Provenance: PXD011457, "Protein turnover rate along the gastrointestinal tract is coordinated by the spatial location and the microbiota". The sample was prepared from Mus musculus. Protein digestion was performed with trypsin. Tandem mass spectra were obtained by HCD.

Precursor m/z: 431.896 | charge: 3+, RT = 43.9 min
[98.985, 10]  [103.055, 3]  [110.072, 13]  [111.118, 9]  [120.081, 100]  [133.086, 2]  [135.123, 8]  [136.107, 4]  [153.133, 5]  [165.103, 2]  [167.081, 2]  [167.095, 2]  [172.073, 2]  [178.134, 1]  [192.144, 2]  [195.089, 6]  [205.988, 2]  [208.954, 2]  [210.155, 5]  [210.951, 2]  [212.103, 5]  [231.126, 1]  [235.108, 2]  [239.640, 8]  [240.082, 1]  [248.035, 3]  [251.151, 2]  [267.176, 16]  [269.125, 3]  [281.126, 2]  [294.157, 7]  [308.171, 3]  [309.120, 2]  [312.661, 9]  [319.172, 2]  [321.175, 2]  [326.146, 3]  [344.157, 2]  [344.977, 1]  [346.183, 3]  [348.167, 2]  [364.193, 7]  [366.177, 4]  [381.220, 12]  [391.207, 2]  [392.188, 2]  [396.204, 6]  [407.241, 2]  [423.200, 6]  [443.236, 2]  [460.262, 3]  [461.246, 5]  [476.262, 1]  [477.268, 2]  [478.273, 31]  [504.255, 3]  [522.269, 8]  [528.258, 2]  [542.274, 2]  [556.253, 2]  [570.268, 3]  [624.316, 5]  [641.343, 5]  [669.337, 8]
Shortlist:
#1 VGHLDFFPNGGK(+6)	0.99
Mods: a heavy SILAC label on K12 | Elemental formula: C54[13C]6H86N16O16 | Matched intensity: 75% | Cleavages seen: 9 of 11 | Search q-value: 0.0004 | Observed mass: 1292.666 Da
Annotated peaks: 110.072: imm H, 120.081: imm F, 135.123: y1-H2O, 136.107: y1-NH3, 153.133: y1, 167.095: int GH-CO, 172.073: int NG, 192.144: y2-H2O, 195.089: int GH, 210.155: y2, 212.103: int PN, 231.126: y5-NH3++, 239.640: y5++, 251.151: int HL, 267.176: y3, 269.125: int PNG, 294.157: b3, 308.171: int GHL, 326.146: int PNGG, 364.193: y4-NH3, 366.177: int HLD, 381.220: y4, 407.241: b4, 423.200: int GHLD, 461.246: y5-NH3, 478.273: y5, 504.255: b5-H2O, 522.269: b5, 641.343: a6, 669.337: b6